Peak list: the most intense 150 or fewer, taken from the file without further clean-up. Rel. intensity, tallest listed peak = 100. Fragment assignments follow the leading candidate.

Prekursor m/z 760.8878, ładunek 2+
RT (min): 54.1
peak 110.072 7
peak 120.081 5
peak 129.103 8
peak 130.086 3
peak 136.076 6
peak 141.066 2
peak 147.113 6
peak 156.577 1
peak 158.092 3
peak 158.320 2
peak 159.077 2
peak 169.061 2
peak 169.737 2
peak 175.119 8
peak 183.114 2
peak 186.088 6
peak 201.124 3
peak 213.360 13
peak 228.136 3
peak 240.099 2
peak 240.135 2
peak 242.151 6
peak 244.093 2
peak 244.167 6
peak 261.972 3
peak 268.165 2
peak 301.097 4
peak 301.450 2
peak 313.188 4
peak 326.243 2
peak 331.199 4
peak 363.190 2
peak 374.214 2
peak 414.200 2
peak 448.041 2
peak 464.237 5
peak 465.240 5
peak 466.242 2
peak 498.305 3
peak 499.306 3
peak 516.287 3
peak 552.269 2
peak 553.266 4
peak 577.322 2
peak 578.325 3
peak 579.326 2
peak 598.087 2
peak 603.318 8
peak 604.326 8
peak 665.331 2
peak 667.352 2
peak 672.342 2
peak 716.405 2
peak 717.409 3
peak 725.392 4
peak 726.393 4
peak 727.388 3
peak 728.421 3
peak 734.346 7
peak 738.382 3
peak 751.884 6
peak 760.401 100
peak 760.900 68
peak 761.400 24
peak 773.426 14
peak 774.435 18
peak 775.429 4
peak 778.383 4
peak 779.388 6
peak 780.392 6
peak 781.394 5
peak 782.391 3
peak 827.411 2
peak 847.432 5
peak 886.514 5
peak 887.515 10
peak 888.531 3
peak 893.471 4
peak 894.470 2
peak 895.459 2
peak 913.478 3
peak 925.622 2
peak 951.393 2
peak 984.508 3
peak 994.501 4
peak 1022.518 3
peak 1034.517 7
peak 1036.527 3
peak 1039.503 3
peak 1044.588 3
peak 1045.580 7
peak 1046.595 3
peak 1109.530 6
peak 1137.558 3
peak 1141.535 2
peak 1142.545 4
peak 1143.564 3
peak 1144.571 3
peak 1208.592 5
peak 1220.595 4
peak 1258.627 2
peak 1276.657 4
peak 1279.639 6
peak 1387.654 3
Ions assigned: 175.12 [y1 +R] | 734.35 [y7] | 847.43 [y8 +I] | 994.50 [y9 +F] | 1109.53 [y10 +D] | 1208.59 [y11 +V] | 1279.64 [y12 +A] | 242.15 [b2 +LQ] | 313.19 [b3 +A] | 158.09 [y1-NH3] | 984.51 [b10-H2O] | 751.88 [parent-H2O^2+] | 120.08 [Imm-F]
Interpretation: LQAVDFIGASEQSR [very strong]
Modified residues: none; Formula: C65H105N19O23; Error: -1.3 ppm; Bonds covered: 7 of 13; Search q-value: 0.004; Species: Danio rerio

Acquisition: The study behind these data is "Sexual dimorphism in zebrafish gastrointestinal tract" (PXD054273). Sample organism: Danio rerio. Recorded for this sample: material: gastrointestinal tract. Proteolytic enzyme: trypsin. The peptide ions were fragmented by HCD; the mass spectrometer was Q Exactive HF.